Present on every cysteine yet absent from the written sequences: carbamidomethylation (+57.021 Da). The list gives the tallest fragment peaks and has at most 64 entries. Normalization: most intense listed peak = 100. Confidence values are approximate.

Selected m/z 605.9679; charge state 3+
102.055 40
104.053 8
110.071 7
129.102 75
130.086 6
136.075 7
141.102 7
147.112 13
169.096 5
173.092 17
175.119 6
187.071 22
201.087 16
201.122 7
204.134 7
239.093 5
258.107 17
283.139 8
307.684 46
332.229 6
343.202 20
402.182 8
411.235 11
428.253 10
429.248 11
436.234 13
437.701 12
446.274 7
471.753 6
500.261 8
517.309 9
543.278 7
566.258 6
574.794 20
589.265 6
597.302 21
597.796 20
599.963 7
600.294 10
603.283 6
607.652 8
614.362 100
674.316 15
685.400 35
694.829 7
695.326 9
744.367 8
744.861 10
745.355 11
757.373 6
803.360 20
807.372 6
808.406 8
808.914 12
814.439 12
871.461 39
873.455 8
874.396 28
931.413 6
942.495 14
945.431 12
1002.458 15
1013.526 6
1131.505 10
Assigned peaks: 147.112 -> y1 +K, 204.134 -> y2 +G, 332.229 -> y3 +K, 446.274 -> y4 +N, 517.309 -> y5 +A, 614.362 -> y6 +P, 307.684 -> y6 2+, 685.400 -> y7 +A, 343.202 -> y7 2+, 814.439 -> y8 +E, 871.461 -> y9 +G, 436.234 -> y9 2+, 942.495 -> y10 +A, 471.753 -> y10 2+, 1013.526 -> y11 +A, 694.829 -> y14 2+ +DME, 744.367 -> y15 2+ +V, 808.406 -> y16 2+ +K, 201.087 -> b2 +AE, 428.253 -> b4 +KV, 543.278 -> b5 +D, 674.316 -> b6 +M, 803.360 -> b7 +E, 402.182 -> b7 2+, 874.396 -> b8 +A, 437.701 -> b8 2+, 945.431 -> b9 +A, 1002.458 -> b10 +G, 1131.505 -> b11 +E, 566.258 -> b11 2+, 129.102 -> y1-H2O, 130.086 -> y1-NH3, 429.248 -> y4-NH3, 173.092 -> a2, 599.963 -> prec-H2O 3+, 600.294 -> prec-NH3 3+, 141.102 -> int AP-CO, 169.096 -> int AP, 187.071 -> int GE, 258.107 -> int AGE, 283.139 -> int PAN, 411.235 -> int PANK, 102.055 -> Imm-E, 104.053 -> Imm-M, 695.326 -> y14 2+ 13C, 808.914 -> y16 2+ 13C
Suggested sequence: AEKVDMEAAGEAPANKGK [99%]
Mods: none
Chemical formula: C75H126N22O28S
Calculated monoisotopic mass: 1814.8833 Da
Precursor error: -0.8 ppm
Share of listed intensity explained: 82%
Bond coverage: 16 of 17
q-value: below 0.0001
Protein match: Small ribosomal subunit protein uS2 (rpsB, A0AB37MFR7)
Protein positions: 230-247
Protein's organism: Bacteroides intestinalis
Neutral mass: 1814.882 Da

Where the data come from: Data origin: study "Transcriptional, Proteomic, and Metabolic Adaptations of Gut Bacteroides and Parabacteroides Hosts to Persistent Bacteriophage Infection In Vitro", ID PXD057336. Proteins were digested with trypsin. Data were collected with HCD fragmentation on Orbitrap Exploris 480.